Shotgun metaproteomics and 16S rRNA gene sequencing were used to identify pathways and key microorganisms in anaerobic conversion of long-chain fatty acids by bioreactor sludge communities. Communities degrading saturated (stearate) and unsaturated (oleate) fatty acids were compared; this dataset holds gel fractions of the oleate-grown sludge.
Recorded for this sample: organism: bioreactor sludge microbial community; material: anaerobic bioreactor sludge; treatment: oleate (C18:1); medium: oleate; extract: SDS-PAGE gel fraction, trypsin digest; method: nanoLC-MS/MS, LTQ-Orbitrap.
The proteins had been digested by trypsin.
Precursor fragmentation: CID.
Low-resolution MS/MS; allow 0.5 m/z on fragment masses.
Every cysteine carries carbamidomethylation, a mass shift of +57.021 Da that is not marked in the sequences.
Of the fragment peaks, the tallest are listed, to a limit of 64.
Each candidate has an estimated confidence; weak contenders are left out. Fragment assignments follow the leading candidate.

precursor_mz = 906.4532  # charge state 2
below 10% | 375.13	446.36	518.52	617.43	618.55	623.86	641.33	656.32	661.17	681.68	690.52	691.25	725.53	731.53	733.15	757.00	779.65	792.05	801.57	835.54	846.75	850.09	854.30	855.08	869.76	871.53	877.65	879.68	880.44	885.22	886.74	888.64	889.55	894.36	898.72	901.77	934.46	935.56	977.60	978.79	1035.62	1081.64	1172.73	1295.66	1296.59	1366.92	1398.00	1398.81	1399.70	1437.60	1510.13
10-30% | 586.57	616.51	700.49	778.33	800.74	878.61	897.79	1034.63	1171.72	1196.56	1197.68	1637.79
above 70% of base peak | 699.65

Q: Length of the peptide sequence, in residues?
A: A total of 17 residues.

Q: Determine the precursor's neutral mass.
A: The m/z less the proton mass (1.00728), all multiplied by 2, is 1810.892 Da.

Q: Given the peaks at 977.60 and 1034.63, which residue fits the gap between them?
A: The separation is 57.03, consistent with glycine (G) at residue mass 57.02.

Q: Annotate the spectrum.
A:
375.13: y3
446.36: y4
616.51: y6
731.53: y7
878.61: y8
977.60: y9
1034.63: y10
1171.72: y11
586.57: y11++
699.65: y13++
757.00: y14++
800.74: y15++
850.09: y16++
641.33: b6
778.33: b7
835.54: b8
934.46: b9
1081.64: b10
1196.56: b11
1295.66: b12
1437.60: b14
1637.79: b16
690.52: y13-H2O++
897.79: parent-H2O++
617.43: y6 isotope
879.68: y8 isotope
978.79: y9 isotope
1035.62: y10 isotope
1172.73: y11 isotope
1197.68: b11 isotope
1296.59: b12 isotope

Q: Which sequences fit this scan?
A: IVSDPEHGVFDVAAAER
Estimated probability: 99%

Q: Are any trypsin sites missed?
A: None.